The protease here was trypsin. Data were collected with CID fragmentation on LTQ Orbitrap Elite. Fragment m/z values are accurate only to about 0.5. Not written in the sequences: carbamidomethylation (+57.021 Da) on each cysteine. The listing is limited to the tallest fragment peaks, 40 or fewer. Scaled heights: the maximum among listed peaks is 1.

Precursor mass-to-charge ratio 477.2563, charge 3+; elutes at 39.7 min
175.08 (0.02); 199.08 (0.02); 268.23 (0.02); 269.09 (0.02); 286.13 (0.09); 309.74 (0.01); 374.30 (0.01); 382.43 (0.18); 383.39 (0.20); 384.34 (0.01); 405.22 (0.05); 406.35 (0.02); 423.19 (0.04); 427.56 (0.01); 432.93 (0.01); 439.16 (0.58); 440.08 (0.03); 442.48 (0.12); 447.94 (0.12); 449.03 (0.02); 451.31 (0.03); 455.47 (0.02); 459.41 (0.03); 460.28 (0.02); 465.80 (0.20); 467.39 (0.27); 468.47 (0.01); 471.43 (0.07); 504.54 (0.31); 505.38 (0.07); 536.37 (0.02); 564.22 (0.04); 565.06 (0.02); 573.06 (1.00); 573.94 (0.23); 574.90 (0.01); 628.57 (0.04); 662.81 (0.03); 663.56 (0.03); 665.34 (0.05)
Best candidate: DK(ac)HLEFSSLRR
P(correct): 0.90
Alternatives: (ac)-DKHLEFSSLRR, probability 0.05
Mods: acetylation on K2; Molecular formula: C62H100N20O19; Mass error: -0.2 ppm; Explained intensity: 67%; Species: Homo sapiens
Matched peaks under the best match: y6++ (383.39); y7++ +E (447.94); y8++ +L (504.54); y9++ +H (573.06); y9+++ (382.43); y10+++ +K(ac) (439.16); b2 +DK(ac) (286.13); b3 +H (423.19); b5 +LE (665.34); b10++ (628.57); b3-H2O (405.22); precursor-H2O+++ (471.43); b3-H2O M+1 (406.35)